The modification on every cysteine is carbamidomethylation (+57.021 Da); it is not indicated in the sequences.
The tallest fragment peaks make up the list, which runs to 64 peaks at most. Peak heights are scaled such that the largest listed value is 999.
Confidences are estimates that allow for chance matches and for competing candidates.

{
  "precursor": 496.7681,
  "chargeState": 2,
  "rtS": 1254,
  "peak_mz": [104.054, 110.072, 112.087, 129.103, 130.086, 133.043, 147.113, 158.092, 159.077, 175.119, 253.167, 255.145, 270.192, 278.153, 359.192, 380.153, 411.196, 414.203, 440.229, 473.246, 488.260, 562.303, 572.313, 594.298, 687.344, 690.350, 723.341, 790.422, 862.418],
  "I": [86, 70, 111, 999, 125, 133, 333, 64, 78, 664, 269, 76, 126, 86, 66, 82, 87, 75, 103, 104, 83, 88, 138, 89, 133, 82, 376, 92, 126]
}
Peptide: LREYQQR, probability 99%
Elemental formula: C42H69N15O13
Theoretical neutral mass: 991.5199 Da
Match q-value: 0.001
Peak annotations: y1+ 175.12, y5+ 723.34, b2-NH3+ 253.17, b2+ 270.19, y6-NH3+ 862.42, imm R-NH3 112.09, y6++ 440.23, y4+ 594.30, b4+ 562.30, prec-NH3++ 488.26, b5+ 690.35, y3-NH3+ 414.20, y1-NH3+ 158.09

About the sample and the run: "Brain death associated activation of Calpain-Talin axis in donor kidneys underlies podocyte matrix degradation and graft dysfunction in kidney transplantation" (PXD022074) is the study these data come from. Origin (species): Homo sapiens. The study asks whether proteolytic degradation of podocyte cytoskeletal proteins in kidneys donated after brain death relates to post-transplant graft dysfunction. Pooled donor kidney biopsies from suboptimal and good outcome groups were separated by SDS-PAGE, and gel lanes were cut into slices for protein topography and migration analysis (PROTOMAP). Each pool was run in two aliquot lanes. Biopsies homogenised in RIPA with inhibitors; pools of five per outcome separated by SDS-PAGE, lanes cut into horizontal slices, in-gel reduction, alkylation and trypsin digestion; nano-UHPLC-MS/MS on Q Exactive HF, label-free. Conditions of this sample: run type: fraction series; material: kidney cortex biopsy, pooled; fraction: gel slice 06. Digestion enzyme: trypsin. Instrument: Q Exactive HF.